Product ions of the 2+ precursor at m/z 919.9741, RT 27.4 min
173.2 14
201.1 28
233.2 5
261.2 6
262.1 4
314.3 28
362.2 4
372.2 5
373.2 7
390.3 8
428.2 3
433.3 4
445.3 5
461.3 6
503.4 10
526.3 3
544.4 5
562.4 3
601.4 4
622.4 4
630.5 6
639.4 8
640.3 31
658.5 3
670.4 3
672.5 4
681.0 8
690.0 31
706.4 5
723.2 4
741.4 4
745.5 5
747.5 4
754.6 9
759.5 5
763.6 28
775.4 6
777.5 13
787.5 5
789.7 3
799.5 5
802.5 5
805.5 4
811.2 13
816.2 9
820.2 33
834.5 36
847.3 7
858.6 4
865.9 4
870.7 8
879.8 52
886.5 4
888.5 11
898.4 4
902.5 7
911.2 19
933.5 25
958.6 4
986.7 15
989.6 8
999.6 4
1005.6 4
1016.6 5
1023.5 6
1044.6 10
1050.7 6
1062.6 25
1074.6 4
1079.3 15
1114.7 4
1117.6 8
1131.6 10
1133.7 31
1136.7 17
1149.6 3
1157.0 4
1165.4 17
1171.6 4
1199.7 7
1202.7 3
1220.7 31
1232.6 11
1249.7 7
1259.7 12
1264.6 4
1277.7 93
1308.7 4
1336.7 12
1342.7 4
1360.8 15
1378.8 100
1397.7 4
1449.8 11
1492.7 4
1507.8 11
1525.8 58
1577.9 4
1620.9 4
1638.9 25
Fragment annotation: a2+ (173.2), b2+ (201.1), b3+ (314.3), y3-H2O+ (372.2), y3-NH3+ (373.2), y3+ (390.3), a4+ (433.3), b4+ (461.3), y4+ (503.4), b5-H2O+ (544.4), b5+ (562.4), b6-H2O+ (601.4), y5-H2O+ (622.4), y12++ (639.4), y5+ (640.3), y13-H2O++ (681.0), y13++ (690.0), b7+ (706.4), y14-H2O++ (754.6), y14++ (763.6), y6+ or b8+ (777.5), y15-H2O++ (811.2), y15++ (820.2), y7+ (834.5), b9-H2O+ (888.5), precursor-H2O++ (911.2), y8+ (933.5), b10+ (1005.6), b11-H2O+ or y9-H2O+ (1044.6), y9+ or b11+ (1062.6), y10+ (1133.7), b12+ (1199.7), y11-H2O+ (1202.7), y11+ (1220.7), y12-H2O+ (1259.7), y12+ (1277.7), a13+ (1308.7), b13+ (1336.7), y13-H2O+ (1360.8), y13+ (1378.8), b14+ (1449.8), y14-H2O+ (1507.8), y14+ (1525.8), b15+ (1577.9), y15-H2O+ (1620.9), y15+ (1638.9)
Proposed sequence: TVLFTGSAEVGHHIQDK [99%]
Molecular formula: C81H127N23O26 | Intensity explained: 70% | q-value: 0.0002 | Residues the ladder does not order: T1-V2, A8-E9, G11-H12, D16-K17

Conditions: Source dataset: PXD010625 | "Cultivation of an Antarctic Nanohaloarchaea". The proteins had been digested by trypsin. Tandem mass spectra were obtained on Orbitrap Fusion Lumos. Fragment tolerance: 0.5 m/z.